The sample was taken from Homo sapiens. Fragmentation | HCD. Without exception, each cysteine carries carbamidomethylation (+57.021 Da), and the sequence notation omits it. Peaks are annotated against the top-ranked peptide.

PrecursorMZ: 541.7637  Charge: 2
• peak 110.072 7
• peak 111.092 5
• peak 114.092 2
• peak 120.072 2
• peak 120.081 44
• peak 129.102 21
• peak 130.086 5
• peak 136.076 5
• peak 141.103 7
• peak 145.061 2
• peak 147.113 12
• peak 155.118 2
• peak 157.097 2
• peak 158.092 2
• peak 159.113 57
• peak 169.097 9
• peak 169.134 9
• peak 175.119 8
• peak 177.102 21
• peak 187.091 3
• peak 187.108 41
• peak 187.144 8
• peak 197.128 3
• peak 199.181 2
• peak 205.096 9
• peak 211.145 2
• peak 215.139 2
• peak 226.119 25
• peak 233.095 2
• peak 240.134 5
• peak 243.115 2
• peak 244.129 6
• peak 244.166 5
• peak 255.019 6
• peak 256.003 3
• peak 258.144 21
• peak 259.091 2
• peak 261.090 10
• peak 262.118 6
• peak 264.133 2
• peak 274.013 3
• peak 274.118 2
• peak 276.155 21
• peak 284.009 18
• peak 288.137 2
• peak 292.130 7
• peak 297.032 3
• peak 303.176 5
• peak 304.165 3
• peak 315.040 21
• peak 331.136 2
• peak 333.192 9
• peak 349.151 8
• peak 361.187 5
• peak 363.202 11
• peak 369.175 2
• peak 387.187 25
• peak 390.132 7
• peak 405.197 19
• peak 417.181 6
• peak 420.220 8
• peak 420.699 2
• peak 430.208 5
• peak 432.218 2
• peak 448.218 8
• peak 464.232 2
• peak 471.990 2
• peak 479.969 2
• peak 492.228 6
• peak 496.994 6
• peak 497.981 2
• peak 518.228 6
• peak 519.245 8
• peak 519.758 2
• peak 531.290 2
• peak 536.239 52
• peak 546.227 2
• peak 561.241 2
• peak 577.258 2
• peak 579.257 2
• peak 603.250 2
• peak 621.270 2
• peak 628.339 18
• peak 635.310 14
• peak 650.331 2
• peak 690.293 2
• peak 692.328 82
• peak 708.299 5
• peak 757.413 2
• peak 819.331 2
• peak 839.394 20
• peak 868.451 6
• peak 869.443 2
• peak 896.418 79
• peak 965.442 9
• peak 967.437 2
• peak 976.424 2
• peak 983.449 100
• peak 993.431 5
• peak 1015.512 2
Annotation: 120.081: imm. F, 129.102: y1-H2O, 130.086: y1-NH3, 145.061: int SG, 147.113: y1, 157.097: int GV, 159.113: a2, 169.097: b2-H2O, 177.102: int GF-CO, 187.108: b2, 205.096: int GF, 226.119: b3-H2O, 233.095: int ME-CO, 244.129: b3, 258.144: y2-H2O, 259.091: int EE, 261.090: int ME, 262.118: int GFG, 274.118: int SGF-H2O, 276.155: y2, 288.137: int GVM, 292.130: int SGF, 304.165: int FGV, 349.151: int SGFG, 361.187: int GFGV, 387.187: y3-H2O, 390.132: int MEE, 405.197: y3, 417.181: int GVME, 420.220: a5, 430.208: b5-H2O, 448.218: b5, 492.228: y9++, 518.228: y4-H2O, 536.239: y4, 635.310: y5, 692.328: y6, 839.394: y7, 896.418: y8, 965.442: y9-H2O, 983.449: y9
Putative peptide: VSGFGVMEEK
P(correct): 0.99
Modifications: none
Formula: C47H75N11O16S
Monoisotopic mass: 1081.5114 Da
Precursor mass error: +1.3 ppm
Protein: Complement C1r subcomponent (C1R, P00736)
Location: 593-602
Precursor neutral mass: 1081.513 Da
Residues whose order the peaks leave open: none